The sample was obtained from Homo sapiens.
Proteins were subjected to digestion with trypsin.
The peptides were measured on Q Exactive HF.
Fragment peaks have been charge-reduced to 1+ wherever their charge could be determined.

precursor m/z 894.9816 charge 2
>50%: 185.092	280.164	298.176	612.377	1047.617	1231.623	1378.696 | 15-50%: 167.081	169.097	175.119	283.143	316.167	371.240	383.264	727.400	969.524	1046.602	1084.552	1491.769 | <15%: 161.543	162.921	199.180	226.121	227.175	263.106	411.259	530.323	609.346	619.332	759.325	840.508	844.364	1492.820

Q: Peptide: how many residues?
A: 16 amino acid residues.

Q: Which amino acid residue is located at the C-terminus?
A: Arginine, R.

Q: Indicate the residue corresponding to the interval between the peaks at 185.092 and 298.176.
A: With a residue mass of 113.084, leucine or isoleucine (L/I) matches the gap of 113.084.

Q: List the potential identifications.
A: PSIIFFDEIDGLAPVR
Confidence: confident, 99%

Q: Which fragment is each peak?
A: 167.081 b2-H2O, 169.097 int AP, 175.119 y1, 185.092 b2, 199.180 int II-CO, 227.175 int II, 280.164 b3-H2O, 298.176 b3, 371.240 y3, 383.264 a4, 411.259 b4, 612.377 y6, 727.400 y7, 840.508 y8, 969.524 y9, 1084.552 y10, 1231.623 y11, 1378.696 y12, 1491.769 y13

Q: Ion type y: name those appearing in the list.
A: y1, y3, y6, y7, y8, y9, y10, y11, y12 and y13.